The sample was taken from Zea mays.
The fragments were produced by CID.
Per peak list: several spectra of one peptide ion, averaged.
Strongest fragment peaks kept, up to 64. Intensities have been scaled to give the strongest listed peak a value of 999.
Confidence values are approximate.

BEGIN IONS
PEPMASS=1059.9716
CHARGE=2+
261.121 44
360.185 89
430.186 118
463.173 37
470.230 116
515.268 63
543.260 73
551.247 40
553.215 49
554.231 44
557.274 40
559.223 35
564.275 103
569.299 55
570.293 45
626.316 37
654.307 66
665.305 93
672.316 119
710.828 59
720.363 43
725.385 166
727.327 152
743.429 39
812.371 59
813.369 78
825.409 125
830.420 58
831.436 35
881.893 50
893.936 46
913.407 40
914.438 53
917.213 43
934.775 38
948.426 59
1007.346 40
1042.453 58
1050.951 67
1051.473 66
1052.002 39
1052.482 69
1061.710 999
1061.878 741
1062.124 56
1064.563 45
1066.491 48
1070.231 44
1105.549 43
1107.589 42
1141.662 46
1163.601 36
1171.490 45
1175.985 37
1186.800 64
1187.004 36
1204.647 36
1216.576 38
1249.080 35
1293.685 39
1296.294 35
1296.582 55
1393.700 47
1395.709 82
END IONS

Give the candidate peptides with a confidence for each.
ISNDIEFEEETFIDMMR
Confidence: confident, 99%

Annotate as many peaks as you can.
665.31 -> y5, 812.37 -> y6, 913.41 -> y7, 1042.45 -> y8, 1171.49 -> y9, 430.19 -> b4, 543.26 -> b5, 672.32 -> b6, 948.43 -> b8, 654.31 -> b6-H2O, 515.27 -> a5, 1050.95 -> prec-H2O^2+, 1051.47 -> prec-NH3^2+

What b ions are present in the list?
b4, b5, b6 and b8.

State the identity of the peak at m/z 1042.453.
m/z 1042.453: y8, the last 8 residues (ETFIDMMR), charge 1+.

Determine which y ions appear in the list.
y5, y6, y7, y8 and y9.

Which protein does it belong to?
Photosystem I assembly factor PSA3, chloroplastic (PSA3, B4FSG1), residues 144 to 160.